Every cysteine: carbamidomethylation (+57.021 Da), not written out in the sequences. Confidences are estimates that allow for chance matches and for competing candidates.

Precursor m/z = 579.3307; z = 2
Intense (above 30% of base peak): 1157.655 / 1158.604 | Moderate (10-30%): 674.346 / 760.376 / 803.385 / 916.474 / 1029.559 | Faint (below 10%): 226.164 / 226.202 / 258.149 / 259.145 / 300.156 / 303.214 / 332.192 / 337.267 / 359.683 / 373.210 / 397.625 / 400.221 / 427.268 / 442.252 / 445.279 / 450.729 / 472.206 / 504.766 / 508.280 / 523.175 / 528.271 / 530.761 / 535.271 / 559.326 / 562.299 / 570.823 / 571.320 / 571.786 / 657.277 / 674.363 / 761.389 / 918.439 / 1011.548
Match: KLIEDNLGQK
Chance of being right: 99%
Mods: none | Monoisotopic mass: 1156.6452 Da | Precursor error: +1.4 ppm | Share of listed intensity explained: 62% | Bonds covered: 9 of 9 | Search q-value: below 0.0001 | From protein: Glycine betaine/L-proline ABC transporter, periplasmic glycine betaine-binding protein, hypothetical (BruAb2_0494, Q578M1) | Taxon: Brucella abortus
Peaks accounted for: 258.149 is y2-NH3, 332.192 is y3, 427.268 is y4-H2O, 442.252 is b8++, 445.279 is y4, 472.206 is internal IEDN, 559.326 is y5, 570.823 is precursor-NH3++, 571.320 is precursor-NH3++ 13C, 674.346 is y6, 803.385 is y7, 916.474 is y8, 1011.548 is b9, 1029.559 is y9, 1157.655 is precursor

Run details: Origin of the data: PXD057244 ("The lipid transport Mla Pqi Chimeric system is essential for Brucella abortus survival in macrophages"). Organism: Brucella abortus. Sample details: material: cell lysate; extract: Strep-tag affinity pull-down of MpcA (MagStrep XT beads). Digestion was done with trypsin. Measurements were performed with timsTOF Pro as the instrument.